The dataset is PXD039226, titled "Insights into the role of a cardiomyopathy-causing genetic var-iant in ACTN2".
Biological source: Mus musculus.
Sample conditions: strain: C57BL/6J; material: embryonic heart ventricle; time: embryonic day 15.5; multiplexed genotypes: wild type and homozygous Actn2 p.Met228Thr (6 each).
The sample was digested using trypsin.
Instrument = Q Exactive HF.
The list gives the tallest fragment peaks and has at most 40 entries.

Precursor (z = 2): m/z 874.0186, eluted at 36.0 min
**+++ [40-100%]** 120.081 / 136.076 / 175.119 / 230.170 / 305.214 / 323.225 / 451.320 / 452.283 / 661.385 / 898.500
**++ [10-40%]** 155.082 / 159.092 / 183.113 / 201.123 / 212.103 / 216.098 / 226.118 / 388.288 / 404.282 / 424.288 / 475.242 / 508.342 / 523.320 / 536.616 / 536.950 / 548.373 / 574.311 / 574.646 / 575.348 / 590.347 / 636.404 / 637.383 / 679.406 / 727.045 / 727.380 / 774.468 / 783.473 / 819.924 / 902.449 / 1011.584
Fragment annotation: 451.32 y1; 508.34 y2; 637.38 y3; 452.28 b1; 523.32 b2; 636.40 b3; 783.47 b4; 898.50 b5; 1011.58 b6; 424.29 a1; 120.08 imm(F); 305.21 cleaved tag
Best candidate: [+304.2071]-FALFDLVEGK[+304.2071] - very strong
Chemical formula: C71[13C]14H133N13[15N]4O21 | Monoisotopic mass: 1746.0213 Da | Mass error: +0.8 ppm | Matched intensity: 40% | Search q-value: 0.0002 | Protein: Myomesin-1 (Myom1, Q62234) | Location: 677-686 | Organism: Mus musculus | Measured neutral mass: 1746.023 Da | Stretches of unproven order: none